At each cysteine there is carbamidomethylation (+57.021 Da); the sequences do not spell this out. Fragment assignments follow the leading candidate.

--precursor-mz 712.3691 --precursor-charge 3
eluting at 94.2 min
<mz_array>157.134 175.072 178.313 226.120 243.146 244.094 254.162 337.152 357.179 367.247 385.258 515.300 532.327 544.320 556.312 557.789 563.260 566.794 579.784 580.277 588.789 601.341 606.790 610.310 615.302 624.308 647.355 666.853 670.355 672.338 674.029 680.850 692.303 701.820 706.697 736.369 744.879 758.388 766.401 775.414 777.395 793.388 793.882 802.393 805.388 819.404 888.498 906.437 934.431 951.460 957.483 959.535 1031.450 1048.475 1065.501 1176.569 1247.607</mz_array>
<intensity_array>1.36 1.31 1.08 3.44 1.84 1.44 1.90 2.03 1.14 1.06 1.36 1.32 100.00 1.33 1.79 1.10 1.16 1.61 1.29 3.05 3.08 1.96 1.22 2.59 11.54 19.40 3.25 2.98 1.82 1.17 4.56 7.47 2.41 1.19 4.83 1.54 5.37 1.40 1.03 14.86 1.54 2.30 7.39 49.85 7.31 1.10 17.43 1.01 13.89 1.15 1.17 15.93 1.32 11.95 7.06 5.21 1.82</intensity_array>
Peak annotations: 532.327 = y4, 647.355 = y5, 775.414 = y6, 888.498 = y7, 959.535 = y8, 544.320 = y9++, 601.341 = y10++, 674.029 = y17+++, 563.260 = b5, 692.303 = b6, 805.388 = b7, 934.431 = b8, 1048.475 = b9, 1176.569 = b10, 588.789 = b10++, 1247.607 = b11, 624.308 = b11++, 680.850 = b12++, 744.879 = b13++, 802.393 = b14++, 515.300 = y4-NH3, 758.388 = y6-NH3, 1031.450 = b9-NH3, 579.784 = b10-H2O++, 580.277 = b10-NH3++, 615.302 = b11-H2O++, 672.338 = b12-NH3++, 736.369 = b13-NH3++, 793.388 = b14-H2O++, 793.882 = b14-NH3++, 175.072 = a2, 777.395 = a7, 906.437 = a8, 706.697 = p-NH3+++, 243.146 = internal-NK, 244.094 = internal-EN, 254.162 = internal-PR, 357.179 = internal-IEN, 367.247 = internal-PRL
Possible peptides:
1. DSGFREIENKAIQDPRLF (prob. 0.99)
PTMs: none
Chemical formula: C94H147N27O30
Monoisotopic mass: 2134.0807 Da
Intensity explained: 91%
Cleavages seen: 11 of 17
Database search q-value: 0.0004
Measured neutral mass: 2134.085 Da
Stretches of unproven order: S2-R5, P15-F18

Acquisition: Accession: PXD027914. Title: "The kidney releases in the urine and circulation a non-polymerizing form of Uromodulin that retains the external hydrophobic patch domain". Species of origin: Homo sapiens. The enzyme used for digestion was chymotrypsin. These are HCD spectra.